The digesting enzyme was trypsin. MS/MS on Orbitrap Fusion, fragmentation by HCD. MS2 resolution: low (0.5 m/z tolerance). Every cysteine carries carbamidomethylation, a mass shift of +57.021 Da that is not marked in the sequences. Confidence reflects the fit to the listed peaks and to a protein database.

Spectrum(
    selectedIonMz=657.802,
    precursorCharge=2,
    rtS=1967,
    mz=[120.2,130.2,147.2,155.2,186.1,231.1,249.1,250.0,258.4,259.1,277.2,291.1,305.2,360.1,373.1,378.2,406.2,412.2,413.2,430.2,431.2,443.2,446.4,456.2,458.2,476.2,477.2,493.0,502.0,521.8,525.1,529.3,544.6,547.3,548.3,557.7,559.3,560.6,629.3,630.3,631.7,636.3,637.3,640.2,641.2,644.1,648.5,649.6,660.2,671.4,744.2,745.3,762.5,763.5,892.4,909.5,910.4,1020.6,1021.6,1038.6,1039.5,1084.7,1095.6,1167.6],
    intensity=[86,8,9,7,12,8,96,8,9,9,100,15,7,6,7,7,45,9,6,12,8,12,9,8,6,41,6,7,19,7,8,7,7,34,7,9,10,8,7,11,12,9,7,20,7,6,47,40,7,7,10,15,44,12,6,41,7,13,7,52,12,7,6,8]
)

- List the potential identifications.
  {"FEEFNTAGQGSK": "confident, 99%"}

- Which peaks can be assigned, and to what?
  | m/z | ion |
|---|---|
| 147.2 | y1+ |
| 291.1 | y3+ |
| 476.2 | y5+ |
| 547.3 | y6+ |
| 762.5 | y8+ |
| 909.5 | y9+ |
| 1038.6 | y10+ |
| 1167.6 | y11+ |
| 277.2 | b2+ |
| 406.2 | b3+ |
| 130.2 | y1-NH3+ |
| 458.2 | y5-H2O+ |
| 529.3 | y6-H2O+ |
| 630.3 | y7-H2O+ |
| 745.3 | y8-NH3+ |
| 892.4 | y9-NH3+ |
| 446.4 | y9-H2O++ |
| 1020.6 | y10-H2O+ |
| 259.1 | b2-H2O+ |
| 249.1 | a2+ |
| 378.2 | a3+ |
| 477.2 | y5+ M+1 |
| 548.3 | y6+ M+1 |
| 763.5 | y8+ M+1 |
| 910.4 | y9+ M+1 |
| 1039.5 | y10+ M+1 |